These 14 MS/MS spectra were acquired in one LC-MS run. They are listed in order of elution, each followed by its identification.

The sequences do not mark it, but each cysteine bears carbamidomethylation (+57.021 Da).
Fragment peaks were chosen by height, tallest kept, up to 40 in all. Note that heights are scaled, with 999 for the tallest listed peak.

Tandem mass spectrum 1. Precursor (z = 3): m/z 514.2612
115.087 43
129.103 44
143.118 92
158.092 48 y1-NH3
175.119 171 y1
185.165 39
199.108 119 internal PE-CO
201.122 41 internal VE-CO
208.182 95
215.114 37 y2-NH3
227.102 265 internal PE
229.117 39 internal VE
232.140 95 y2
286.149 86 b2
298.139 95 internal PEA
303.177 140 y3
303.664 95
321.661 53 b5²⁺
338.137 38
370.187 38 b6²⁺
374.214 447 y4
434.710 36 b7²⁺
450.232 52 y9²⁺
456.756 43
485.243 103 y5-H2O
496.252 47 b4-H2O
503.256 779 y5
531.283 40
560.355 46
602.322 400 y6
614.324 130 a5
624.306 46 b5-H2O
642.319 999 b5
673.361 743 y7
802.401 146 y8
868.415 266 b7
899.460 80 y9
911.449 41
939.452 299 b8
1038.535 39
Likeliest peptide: ERVEQPEAVEAAGR
Conf.: 99%
Not ruled out: none close
Error: -1.5 ppm

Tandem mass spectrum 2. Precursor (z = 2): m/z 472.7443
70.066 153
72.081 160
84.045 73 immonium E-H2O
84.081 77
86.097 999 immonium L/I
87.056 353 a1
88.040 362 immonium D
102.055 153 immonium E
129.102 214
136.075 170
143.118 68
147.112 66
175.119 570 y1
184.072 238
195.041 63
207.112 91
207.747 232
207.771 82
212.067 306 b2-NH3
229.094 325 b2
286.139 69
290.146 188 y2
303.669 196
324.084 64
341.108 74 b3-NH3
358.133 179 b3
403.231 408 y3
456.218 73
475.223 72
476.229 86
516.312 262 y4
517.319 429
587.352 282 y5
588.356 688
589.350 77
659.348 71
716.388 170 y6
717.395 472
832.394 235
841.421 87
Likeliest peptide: NNEALLDR
Conf.: 99%
Not ruled out: none close
Error: +1.8 ppm

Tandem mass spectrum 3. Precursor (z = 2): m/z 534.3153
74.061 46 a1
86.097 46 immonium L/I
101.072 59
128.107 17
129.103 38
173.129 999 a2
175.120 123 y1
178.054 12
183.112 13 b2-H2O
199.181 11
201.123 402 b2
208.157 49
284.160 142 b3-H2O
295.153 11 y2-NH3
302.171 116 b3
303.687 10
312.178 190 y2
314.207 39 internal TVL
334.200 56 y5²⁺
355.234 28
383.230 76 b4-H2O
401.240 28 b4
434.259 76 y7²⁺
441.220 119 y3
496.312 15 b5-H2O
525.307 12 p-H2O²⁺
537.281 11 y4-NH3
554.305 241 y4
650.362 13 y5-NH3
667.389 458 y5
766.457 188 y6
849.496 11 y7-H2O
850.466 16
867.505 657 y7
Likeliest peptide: TVTVLIEHR
Conf.: 99%
Not ruled out: none close
Error: +2.4 ppm

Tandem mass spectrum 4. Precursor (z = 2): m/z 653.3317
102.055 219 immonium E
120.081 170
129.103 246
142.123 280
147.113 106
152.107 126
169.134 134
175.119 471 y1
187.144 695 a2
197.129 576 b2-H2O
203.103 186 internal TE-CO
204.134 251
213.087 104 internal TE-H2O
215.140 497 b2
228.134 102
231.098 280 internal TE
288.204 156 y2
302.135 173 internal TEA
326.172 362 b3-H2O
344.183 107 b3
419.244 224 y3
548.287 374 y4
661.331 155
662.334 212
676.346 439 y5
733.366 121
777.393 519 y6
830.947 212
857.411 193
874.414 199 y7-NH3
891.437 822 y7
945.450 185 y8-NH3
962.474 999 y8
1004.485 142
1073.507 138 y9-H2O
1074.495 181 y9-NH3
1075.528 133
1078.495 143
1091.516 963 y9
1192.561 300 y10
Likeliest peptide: LTEANTQEMLR
Conf.: 99%
Not ruled out: none close
Error: +7.2 ppm

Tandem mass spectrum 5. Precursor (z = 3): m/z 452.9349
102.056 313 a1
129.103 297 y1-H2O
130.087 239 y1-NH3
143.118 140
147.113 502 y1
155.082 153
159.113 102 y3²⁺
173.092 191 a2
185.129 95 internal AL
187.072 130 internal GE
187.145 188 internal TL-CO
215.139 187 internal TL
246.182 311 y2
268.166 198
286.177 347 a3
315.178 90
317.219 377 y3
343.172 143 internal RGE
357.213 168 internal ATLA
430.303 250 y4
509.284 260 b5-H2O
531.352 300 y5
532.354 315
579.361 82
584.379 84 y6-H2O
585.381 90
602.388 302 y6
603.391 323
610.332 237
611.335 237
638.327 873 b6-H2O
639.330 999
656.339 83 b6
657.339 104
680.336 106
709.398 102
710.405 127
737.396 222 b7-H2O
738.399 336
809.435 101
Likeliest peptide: EALRGEVATLAVK
Conf.: 99%
Not ruled out: none close
Error: +4.1 ppm

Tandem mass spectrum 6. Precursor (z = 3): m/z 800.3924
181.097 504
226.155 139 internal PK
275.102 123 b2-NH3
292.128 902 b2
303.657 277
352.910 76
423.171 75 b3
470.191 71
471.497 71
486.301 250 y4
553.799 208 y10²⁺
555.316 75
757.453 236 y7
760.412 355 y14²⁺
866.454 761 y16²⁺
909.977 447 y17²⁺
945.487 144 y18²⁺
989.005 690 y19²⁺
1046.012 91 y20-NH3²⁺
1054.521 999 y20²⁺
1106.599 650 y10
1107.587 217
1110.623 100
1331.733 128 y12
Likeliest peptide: YQMSASPDTSPKPHDASIPITR
Conf.: 90%
Not ruled out: none close
Error: -1.4 ppm

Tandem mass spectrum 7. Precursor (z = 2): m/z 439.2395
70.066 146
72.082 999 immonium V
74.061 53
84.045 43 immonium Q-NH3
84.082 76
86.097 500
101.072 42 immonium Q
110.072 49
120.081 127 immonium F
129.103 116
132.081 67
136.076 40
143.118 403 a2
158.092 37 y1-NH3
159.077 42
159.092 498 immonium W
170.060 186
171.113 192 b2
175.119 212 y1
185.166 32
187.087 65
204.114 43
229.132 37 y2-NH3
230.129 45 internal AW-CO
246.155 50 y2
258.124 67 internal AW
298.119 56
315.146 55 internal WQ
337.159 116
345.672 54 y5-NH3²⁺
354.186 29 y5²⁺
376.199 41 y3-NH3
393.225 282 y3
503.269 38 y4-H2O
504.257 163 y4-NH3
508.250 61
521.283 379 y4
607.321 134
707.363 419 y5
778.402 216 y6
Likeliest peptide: VAWQFAR
Conf.: 99%
Not ruled out: none close
Error: +4.4 ppm

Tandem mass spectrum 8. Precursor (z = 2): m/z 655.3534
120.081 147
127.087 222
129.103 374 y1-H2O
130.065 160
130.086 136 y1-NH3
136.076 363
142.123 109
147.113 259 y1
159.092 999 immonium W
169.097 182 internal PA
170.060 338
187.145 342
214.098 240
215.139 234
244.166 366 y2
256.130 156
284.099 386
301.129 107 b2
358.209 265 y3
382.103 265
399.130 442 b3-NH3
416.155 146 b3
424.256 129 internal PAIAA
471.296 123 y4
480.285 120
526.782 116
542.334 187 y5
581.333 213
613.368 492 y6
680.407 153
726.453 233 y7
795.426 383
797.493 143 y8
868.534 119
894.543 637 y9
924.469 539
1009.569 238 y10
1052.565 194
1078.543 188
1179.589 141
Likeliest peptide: WNDPAIAALNPK
Conf.: 99%
Not ruled out: none close
Error: +7.3 ppm

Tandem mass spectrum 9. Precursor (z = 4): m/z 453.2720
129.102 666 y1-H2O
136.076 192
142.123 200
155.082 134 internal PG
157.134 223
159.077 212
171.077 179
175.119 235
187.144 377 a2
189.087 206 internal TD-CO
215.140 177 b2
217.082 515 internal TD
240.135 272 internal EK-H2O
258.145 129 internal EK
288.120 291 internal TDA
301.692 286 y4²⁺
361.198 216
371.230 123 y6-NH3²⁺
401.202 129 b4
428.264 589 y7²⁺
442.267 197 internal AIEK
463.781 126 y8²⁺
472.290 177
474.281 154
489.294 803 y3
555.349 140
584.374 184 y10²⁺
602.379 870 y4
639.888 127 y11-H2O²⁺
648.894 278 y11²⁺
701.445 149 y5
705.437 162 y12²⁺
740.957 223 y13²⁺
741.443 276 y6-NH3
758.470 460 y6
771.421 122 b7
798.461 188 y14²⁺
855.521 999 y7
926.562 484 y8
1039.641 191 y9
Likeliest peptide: LTDAIEKIAPGVIWRK
Conf.: 99%
Not ruled out: none close
Error: +4.2 ppm

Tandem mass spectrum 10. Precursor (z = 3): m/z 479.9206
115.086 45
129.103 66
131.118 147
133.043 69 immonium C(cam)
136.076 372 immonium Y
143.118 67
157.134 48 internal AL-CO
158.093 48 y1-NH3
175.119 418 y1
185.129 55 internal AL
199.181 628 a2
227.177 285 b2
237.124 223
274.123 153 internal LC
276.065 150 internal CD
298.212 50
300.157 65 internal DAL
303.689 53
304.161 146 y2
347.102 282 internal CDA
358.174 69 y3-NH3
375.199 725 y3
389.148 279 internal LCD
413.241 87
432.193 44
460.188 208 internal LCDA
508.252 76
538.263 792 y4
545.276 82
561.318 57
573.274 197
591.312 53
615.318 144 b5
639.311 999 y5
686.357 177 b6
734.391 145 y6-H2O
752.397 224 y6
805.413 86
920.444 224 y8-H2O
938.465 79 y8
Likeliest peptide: LILCDALTYAER
Conf.: 99%
Not ruled out: none close
Error: +4.6 ppm

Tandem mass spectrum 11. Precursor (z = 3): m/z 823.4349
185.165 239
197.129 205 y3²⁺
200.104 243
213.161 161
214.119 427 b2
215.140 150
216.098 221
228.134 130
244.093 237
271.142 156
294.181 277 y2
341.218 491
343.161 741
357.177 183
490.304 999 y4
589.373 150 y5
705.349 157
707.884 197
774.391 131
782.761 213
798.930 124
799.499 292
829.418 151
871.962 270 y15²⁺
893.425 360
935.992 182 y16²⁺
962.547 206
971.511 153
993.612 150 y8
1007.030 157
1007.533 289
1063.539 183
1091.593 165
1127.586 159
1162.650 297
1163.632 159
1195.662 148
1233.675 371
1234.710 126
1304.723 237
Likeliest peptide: VNAIAEQFNASQSDYKIVPVFK
Conf.: 90%
Not ruled out: none close
Error: +3.3 ppm

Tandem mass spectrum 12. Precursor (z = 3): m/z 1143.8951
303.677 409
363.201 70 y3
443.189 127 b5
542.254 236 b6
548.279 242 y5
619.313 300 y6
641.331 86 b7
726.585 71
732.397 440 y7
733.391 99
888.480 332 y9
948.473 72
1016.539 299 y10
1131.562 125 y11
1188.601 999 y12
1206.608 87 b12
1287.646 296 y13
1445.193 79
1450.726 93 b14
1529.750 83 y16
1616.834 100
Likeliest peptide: AGQDAVVVLDHTPFYAESGGQVGDQGVLANASTR
Conf.: 90%
Not ruled out: none close
Error: +1.1 ppm

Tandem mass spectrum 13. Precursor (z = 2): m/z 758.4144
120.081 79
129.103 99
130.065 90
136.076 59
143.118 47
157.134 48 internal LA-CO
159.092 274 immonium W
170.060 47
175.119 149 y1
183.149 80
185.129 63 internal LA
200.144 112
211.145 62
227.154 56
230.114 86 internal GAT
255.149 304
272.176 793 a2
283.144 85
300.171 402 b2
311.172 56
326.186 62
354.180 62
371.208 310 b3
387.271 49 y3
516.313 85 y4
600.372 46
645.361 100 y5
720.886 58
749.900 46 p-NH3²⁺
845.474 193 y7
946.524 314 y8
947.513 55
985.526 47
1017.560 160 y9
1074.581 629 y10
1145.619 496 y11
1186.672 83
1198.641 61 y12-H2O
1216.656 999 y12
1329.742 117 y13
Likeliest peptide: WLAAGATSLEEVLR
Conf.: 99%
Not ruled out: none close
Error: +3.3 ppm

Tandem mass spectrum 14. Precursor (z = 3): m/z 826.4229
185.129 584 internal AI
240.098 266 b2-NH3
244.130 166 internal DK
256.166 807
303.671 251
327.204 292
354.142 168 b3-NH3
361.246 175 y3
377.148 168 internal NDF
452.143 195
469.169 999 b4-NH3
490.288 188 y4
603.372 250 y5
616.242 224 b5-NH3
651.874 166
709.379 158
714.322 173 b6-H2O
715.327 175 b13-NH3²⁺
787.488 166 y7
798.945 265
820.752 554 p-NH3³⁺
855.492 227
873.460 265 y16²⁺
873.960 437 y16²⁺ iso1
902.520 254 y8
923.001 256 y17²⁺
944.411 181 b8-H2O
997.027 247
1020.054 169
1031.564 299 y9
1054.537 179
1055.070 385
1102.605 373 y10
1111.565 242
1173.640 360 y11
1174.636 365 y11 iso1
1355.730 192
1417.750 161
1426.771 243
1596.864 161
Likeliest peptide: QQNDFVTEVDKAAEDAIIETLK
Conf.: 90%
Not ruled out: none close
Error: +5.5 ppm

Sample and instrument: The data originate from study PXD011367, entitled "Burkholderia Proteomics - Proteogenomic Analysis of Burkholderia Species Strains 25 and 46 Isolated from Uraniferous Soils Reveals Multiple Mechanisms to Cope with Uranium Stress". Species sampled: Burkholderia sp. H5.7(2011). The sample: strain: SRS-46; genome: SAMN08567954; material: cells; treatment: untreated (no uranium); dose: 0 µM uranium; time: 1 day; medium: 4 M medium with 0.04% yeast extract. Cleavage enzyme: trypsin. Instrument = Q Exactive.